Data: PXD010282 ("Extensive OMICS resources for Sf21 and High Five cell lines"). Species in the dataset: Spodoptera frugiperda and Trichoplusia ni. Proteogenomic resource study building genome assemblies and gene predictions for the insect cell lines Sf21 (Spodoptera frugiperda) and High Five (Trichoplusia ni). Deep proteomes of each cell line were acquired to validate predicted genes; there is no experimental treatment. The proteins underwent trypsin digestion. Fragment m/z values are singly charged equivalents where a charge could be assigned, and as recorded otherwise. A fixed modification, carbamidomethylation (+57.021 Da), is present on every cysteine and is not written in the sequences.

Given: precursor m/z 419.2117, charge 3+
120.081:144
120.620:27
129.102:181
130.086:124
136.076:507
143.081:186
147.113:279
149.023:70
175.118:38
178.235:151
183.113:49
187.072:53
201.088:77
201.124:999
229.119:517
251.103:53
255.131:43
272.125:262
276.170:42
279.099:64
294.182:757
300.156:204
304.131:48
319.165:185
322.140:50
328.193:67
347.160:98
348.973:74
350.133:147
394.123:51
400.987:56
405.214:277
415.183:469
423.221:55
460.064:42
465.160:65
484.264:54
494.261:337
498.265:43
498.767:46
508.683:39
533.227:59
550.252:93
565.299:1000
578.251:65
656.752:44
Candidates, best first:
1. DLADYIAAEFK 99%
PTMs: none
Molecular formula: C58H86N12O19
Theoretical neutral mass: 1254.6132 Da
Mass error: +0.0 ppm
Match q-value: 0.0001
Protein match: Heat shock 70 kDa protein 14 (LOC113505648, A0A7E5WVR9)
Location: 232-242
Observed mass: 1254.613 Da
Order not fixed by the main ion series: D1-L2
Ions assigned: imm(F) at 120.081, y1-18 at 129.102, y1-17 at 130.086, imm(Y) at 136.076, int. AA at 143.081, y1 at 147.113, int. AD at 187.072, int. AE at 201.088, a2 at 201.124, b2 at 229.119, int. DY-28 at 251.103, int. AAE at 272.125, y2-18 at 276.170, int. DY at 279.099, y2 at 294.182, b3 at 300.156, int. ADY at 350.133, y3-18 at 405.214, b4 at 415.183, y3 at 423.221, y4 at 494.261, a5 at 550.252, y5 at 565.299, b5 at 578.251